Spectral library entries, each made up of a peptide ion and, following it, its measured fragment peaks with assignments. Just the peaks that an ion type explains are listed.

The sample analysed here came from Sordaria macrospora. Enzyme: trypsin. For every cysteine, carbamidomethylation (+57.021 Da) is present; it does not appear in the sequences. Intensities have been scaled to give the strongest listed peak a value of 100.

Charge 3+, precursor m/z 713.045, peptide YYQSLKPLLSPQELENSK
mz:211.144; intensity:14; ann:int PL
mz:226.119; intensity:21; ann:int PQ
mz:299.138; intensity:100; ann:a2
mz:327.133; intensity:18; ann:b2
mz:348.187; intensity:17; ann:y3
mz:355.161; intensity:17; ann:int PQE
mz:411.261; intensity:11; ann:int PLLS
mz:452.323; intensity:12; ann:int LKPL
mz:455.192; intensity:11; ann:b3
mz:464.221; intensity:12; ann:y8-17^2
mz:472.737; intensity:82; ann:y8^2
mz:477.228; intensity:16; ann:y4
mz:590.315; intensity:21; ann:y5
mz:701.339; intensity:11; ann:y6-18
mz:719.355; intensity:45; ann:y6
mz:830.387; intensity:24; ann:y7-17
mz:847.413; intensity:27; ann:y7
mz:944.471; intensity:99; ann:y8
mz:993.531; intensity:11; ann:b8
mz:1031.499; intensity:43; ann:y9
mz:1106.623; intensity:13; ann:b9
mz:1144.578; intensity:13; ann:y10
mz:1193.660; intensity:21; ann:b10
mz:1337.677; intensity:10; ann:y12-17
mz:1354.715; intensity:76; ann:y12
mz:1792.970; intensity:30; ann:y16-18
Reliability: 99%

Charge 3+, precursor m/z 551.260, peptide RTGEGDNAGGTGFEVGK
mz:120.081; intensity:14; ann:immonium F
mz:129.102; intensity:62; ann:y1-18
mz:130.086; intensity:9; ann:y1-17
mz:141.066; intensity:5; ann:int TG-18
mz:147.113; intensity:16; ann:y1
mz:158.093; intensity:5; ann:b3^2
mz:159.076; intensity:5; ann:int TG
mz:186.087; intensity:5; ann:int NA
mz:186.124; intensity:7; ann:y2-18
mz:204.134; intensity:35; ann:y2
mz:303.202; intensity:22; ann:y3
mz:315.179; intensity:4; ann:b3
mz:334.139; intensity:4; ann:int GFE
mz:414.232; intensity:4; ann:y4-18
mz:432.244; intensity:12; ann:y4
mz:444.221; intensity:25; ann:b4
mz:501.240; intensity:8; ann:b5
mz:579.317; intensity:4; ann:y5
mz:616.269; intensity:72; ann:b6
mz:636.333; intensity:45; ann:y6
mz:712.293; intensity:4; ann:b7-18
mz:730.312; intensity:100; ann:b7
mz:737.389; intensity:7; ann:y7
mz:773.350; intensity:19; ann:a8
mz:776.382; intensity:5; ann:y8-18
mz:794.401; intensity:18; ann:y8
mz:801.357; intensity:25; ann:b8
mz:833.413; intensity:14; ann:y9-18
mz:851.425; intensity:55; ann:y9
Reliability: 99%

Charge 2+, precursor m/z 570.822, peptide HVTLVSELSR
mz:86.097; intensity:7; ann:immonium L/I
mz:110.071; intensity:38; ann:immonium H
mz:175.119; intensity:5; ann:y1
mz:209.139; intensity:70; ann:a2
mz:237.134; intensity:54; ann:b2
mz:338.180; intensity:3; ann:b3
mz:375.235; intensity:3; ann:y3
mz:433.253; intensity:2; ann:b4-18
mz:451.264; intensity:2; ann:b4
mz:504.272; intensity:1; ann:y4
mz:550.333; intensity:1; ann:b5
mz:561.818; intensity:5; ann:prec-18^2
mz:591.309; intensity:10; ann:y5
mz:690.376; intensity:13; ann:y6
mz:803.460; intensity:12; ann:y7
mz:886.497; intensity:6; ann:y8-18
mz:904.509; intensity:100; ann:y8
mz:1003.576; intensity:21; ann:y9
Reliability: 99%

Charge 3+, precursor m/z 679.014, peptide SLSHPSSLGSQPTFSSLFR
mz:145.061; intensity:3; ann:int GS
mz:171.113; intensity:5; ann:int LG
mz:173.128; intensity:8; ann:a2
mz:175.119; intensity:4; ann:y1
mz:181.097; intensity:3; ann:int PT-18
mz:198.087; intensity:2; ann:int SQ-18
mz:199.107; intensity:4; ann:int PT
mz:201.123; intensity:4; ann:b2
mz:216.098; intensity:2; ann:int SQ
mz:221.128; intensity:5; ann:int TF-28
mz:249.123; intensity:3; ann:int TF
mz:322.187; intensity:2; ann:y2
mz:407.202; intensity:3; ann:b4-18
mz:425.214; intensity:9; ann:b4
mz:522.303; intensity:6; ann:y4
mz:609.333; intensity:22; ann:y5
mz:756.402; intensity:25; ann:y6
mz:791.408; intensity:6; ann:b8-18
mz:809.419; intensity:6; ann:b8
mz:857.449; intensity:19; ann:y7
mz:866.435; intensity:14; ann:b9
mz:935.457; intensity:12; ann:b10-18
mz:953.470; intensity:6; ann:b10
mz:954.503; intensity:100; ann:y8
mz:1081.526; intensity:15; ann:b11
Reliability: 99%

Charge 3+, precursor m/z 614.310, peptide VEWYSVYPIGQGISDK
mz:136.075; intensity:100; ann:immonium Y
mz:147.113; intensity:7; ann:y1
mz:159.091; intensity:22; ann:immonium W
mz:183.149; intensity:29; ann:int PI-28
mz:186.087; intensity:5; ann:int GQ
mz:201.123; intensity:18; ann:a2
mz:211.144; intensity:7; ann:int PI
mz:229.118; intensity:15; ann:b2
mz:243.108; intensity:5; ann:int GQG
mz:268.165; intensity:10; ann:int PIG
mz:316.129; intensity:5; ann:int EW
mz:349.171; intensity:21; ann:y3
mz:415.194; intensity:7; ann:b3
mz:519.276; intensity:21; ann:y5
mz:566.328; intensity:6; ann:int PIGQGI
mz:578.261; intensity:5; ann:b4
mz:704.358; intensity:92; ann:y7
mz:746.346; intensity:10; ann:b6-18
mz:764.361; intensity:5; ann:b6
mz:817.439; intensity:26; ann:y8
mz:914.490; intensity:92; ann:y9
Reliability: 99%